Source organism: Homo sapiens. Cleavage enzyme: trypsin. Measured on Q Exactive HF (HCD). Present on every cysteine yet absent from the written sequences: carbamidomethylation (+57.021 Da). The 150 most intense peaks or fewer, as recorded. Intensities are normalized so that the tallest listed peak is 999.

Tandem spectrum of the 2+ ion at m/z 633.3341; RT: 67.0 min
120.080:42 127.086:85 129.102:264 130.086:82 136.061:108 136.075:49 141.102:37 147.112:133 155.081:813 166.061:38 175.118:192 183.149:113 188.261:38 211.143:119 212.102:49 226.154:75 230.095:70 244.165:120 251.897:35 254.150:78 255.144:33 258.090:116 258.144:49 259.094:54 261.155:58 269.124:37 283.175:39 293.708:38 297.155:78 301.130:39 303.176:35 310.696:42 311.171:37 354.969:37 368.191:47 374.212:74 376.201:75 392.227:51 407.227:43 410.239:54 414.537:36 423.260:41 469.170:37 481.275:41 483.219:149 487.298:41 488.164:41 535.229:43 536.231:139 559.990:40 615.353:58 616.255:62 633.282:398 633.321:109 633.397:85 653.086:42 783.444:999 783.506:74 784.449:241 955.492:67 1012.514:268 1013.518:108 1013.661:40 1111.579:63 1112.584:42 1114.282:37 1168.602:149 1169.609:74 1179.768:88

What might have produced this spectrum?
PGVGGDPAQLAQR (prob. 99%)

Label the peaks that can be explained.
127.09,a2
155.08,b2
175.12,y1
226.15,a3
254.15,b3
283.18,a4
297.16,PAQ internal
303.18,y2
311.17,b4
368.19,b5
374.21,y3
392.23,y7++
410.24,PAQL internal
481.28,PAQLA internal
483.22,b6
487.30,y4
615.35,y5
783.44,y7
784.45,y7 13C
955.49,y9
1012.51,y10
1013.52,y10 13C
1111.58,y11
1112.58,y11 13C
1168.60,y12
1169.61,y12 13C